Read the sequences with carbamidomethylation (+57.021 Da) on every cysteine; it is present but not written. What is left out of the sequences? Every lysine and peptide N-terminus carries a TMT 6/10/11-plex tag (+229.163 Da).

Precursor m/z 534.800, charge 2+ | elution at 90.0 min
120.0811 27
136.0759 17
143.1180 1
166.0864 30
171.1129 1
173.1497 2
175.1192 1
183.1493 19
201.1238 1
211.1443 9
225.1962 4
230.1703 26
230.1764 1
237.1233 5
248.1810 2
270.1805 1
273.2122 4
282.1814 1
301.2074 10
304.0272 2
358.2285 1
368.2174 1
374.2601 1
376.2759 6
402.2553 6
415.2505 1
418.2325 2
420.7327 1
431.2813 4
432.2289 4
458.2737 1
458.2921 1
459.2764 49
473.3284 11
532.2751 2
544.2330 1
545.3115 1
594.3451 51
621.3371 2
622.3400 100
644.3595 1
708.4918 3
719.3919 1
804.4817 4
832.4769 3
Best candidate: ATGYPLAF
Confidence: secure
Matched intensity: 87%; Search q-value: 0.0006; Source protein: Carbamoyl-phosphate synthase [ammonia], mitochondrial (Cps1, Q8C196); Residues: 729-736; Protein's organism: Mus musculus; Precursor neutral mass: 1067.585 Da; Specificity: one end was not made by the enzyme
Ion assignments: 166.0864 -> y1+; 237.1233 -> y2+; 301.2074 -> b1+; 402.2553 -> b2+; 459.2764 -> b3+; 622.3400 -> b4+; 719.3919 -> b5+; 832.4769 -> b6+; 273.2122 -> a1+; 374.2601 -> a2+; 431.2813 -> a3+; 594.3451 -> a4+; 804.4817 -> a6+; 183.1493 -> internal-PL-CO; 211.1443 -> internal-PL; 282.1814 -> internal-PLA; 120.0811 -> F immonium; 136.0759 -> Y immonium; 230.1703 -> tag ion

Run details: Sample: Mus musculus. Conditions of this sample: material: liver. Enzymatic digestion was performed using trypsin. For these measurements the instrument was Q Exactive HF.